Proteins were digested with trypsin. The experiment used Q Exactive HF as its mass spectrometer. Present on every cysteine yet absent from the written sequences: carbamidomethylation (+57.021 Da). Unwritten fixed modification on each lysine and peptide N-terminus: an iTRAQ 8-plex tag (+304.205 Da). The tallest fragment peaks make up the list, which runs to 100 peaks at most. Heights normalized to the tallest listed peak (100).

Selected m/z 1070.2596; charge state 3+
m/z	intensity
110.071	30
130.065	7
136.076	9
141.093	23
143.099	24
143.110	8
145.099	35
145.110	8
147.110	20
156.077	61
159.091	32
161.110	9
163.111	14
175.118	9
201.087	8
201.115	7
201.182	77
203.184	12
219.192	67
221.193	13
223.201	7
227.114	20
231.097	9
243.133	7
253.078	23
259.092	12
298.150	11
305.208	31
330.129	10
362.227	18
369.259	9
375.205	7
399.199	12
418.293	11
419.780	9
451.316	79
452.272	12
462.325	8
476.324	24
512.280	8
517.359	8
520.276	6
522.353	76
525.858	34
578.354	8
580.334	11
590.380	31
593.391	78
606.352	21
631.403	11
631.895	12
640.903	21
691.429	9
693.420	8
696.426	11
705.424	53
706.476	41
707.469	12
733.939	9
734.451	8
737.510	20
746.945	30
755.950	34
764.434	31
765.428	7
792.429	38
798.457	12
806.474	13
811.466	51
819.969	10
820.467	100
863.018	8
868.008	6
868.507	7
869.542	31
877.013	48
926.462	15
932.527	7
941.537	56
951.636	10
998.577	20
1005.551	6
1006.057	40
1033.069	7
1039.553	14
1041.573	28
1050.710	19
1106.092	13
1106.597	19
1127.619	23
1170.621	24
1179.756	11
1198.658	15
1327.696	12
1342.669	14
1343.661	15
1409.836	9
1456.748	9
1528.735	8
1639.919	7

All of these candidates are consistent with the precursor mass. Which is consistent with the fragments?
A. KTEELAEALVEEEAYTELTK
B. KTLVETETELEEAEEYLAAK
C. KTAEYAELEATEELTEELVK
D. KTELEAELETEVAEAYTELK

B = KTLVETETELEEAEEYLAAK. b and y ions that find a matching peak: 5 for A, 31 for B, 4 for C and 6 for D.

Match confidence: near certain, 99%
Interpreted peaks: 451.316 -> y1, 522.353 -> y2, 593.391 -> y3, 706.476 -> y4, 869.542 -> y5, 998.577 -> y6, 1127.619 -> y7, 1198.658 -> y8, 1327.696 -> y9, 1456.748 -> y10, 737.510 -> b1, 369.259 -> b1^2+, 419.780 -> b2^2+, 951.636 -> b3, 476.324 -> b3^2+, 1050.710 -> b4, 525.858 -> b4^2+, 1179.756 -> b5, 590.380 -> b5^2+, 640.903 -> b6^2+, 1409.836 -> b7, 705.424 -> b7^2+, 755.950 -> b8^2+, 1639.919 -> b9, 820.467 -> b9^2+, 877.013 -> b10^2+, 941.537 -> b11^2+, 1006.057 -> b12^2+, 1041.573 -> b13^2+, 1106.092 -> b14^2+, 1170.621 -> b15^2+, 631.895 -> b6-H2O^2+, 696.426 -> b7-H2O^2+, 746.945 -> b8-H2O^2+, 811.466 -> b9-H2O^2+, 868.008 -> b10-H2O^2+, 868.507 -> b10-NH3^2+, 932.527 -> b11-H2O^2+, 1033.069 -> b13-NH3^2+, 201.087 -> int(EA), 231.097 -> int(ET), 243.133 -> int(EL), 259.092 -> int(EE), 330.129 -> int(EEA), 136.076 -> imm. Y, 1106.597 -> b14^2+ M+1